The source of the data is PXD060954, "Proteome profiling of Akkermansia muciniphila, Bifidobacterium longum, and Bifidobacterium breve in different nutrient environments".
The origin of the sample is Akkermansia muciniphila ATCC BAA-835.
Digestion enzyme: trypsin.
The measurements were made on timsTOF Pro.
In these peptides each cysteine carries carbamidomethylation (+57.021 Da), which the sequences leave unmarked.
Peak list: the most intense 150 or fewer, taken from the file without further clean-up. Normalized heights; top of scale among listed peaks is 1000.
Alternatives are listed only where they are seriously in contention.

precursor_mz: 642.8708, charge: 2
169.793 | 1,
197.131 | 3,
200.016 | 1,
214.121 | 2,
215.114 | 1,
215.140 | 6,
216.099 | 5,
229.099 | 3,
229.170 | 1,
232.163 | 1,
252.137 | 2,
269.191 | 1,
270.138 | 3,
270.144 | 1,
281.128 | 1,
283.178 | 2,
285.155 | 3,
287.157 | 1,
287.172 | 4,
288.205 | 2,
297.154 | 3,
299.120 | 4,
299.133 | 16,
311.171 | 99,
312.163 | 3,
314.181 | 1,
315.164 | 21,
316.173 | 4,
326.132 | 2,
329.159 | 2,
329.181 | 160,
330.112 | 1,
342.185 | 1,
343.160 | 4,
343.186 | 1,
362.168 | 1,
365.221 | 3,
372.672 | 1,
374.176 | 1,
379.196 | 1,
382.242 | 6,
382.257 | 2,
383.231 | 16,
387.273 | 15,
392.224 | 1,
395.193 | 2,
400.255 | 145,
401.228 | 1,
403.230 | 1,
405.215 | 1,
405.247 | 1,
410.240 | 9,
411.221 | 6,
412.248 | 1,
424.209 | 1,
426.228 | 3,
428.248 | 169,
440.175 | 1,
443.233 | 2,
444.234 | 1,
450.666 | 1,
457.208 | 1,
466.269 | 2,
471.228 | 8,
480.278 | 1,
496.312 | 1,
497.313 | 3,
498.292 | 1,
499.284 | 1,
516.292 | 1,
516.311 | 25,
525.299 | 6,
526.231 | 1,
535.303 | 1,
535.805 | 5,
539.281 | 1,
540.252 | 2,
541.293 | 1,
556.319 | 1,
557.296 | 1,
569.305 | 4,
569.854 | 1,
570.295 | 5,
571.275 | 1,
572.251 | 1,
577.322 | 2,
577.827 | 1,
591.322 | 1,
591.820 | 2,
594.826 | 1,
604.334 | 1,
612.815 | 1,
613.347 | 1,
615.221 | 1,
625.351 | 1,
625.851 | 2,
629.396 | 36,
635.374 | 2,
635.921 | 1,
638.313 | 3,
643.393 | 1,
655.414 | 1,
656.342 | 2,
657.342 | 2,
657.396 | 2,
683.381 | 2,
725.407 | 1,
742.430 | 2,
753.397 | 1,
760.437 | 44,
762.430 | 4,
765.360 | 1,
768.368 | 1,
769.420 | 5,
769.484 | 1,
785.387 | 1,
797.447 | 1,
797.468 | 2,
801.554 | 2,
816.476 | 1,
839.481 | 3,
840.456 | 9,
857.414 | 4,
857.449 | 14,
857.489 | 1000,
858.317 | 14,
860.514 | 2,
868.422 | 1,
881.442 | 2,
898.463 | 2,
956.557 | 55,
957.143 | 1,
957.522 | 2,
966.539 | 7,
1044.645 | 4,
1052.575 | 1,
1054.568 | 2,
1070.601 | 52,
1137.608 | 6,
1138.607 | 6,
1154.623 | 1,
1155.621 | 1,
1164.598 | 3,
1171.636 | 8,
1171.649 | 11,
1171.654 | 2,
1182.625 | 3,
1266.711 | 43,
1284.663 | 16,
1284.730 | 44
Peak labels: 288.205 is y2 | 387.273 is y3 | 516.311 is y4 | 629.396 is y5 | 760.437 is y6 | 857.489 is y7 | 956.557 is y8 | 1070.601 is y9 | 535.805 is y9²⁺ | 1171.649 is y10 | 215.140 is b2 | 329.181 is b3 | 428.248 is b4 | 525.299 is b5 | 656.342 is b6 | 769.420 is b7 | 898.463 is b8 | 499.284 is y4-NH3 | 742.430 is y6-H2O | 839.481 is y7-H2O | 840.456 is y7-NH3 | 1154.623 is y10-NH3 | 577.322 is y10-H2O²⁺ | 197.131 is b2-H2O | 311.171 is b3-H2O | 410.240 is b4-H2O | 411.221 is b4-NH3 | 881.442 is b8-NH3 | 400.255 is a4 | 1284.730 is precursor | 216.099 is TN internal | 229.099 is PM internal | 297.154 is TNV-H2O internal | 315.164 is TNV internal | 342.185 is PML internal | 374.176 is MLE internal | 471.228 is PMLE internal | 570.295 is PMLEV internal | 683.381 is PMLEVL internal | 577.827 is y10-H2O²⁺ isotope | 1155.621 is y10-NH3 isotope
Interpretation: LTNVPMLEVLR, probability 0.99
Chemical formula: C57H101N15O16S
Mass error: -0.1 ppm
Share of listed intensity explained: 86%
From protein: Type II and III secretion system protein (Amuc_1098, B2UR39)
Residues: 382-392
Precursor neutral mass: 1283.727 Da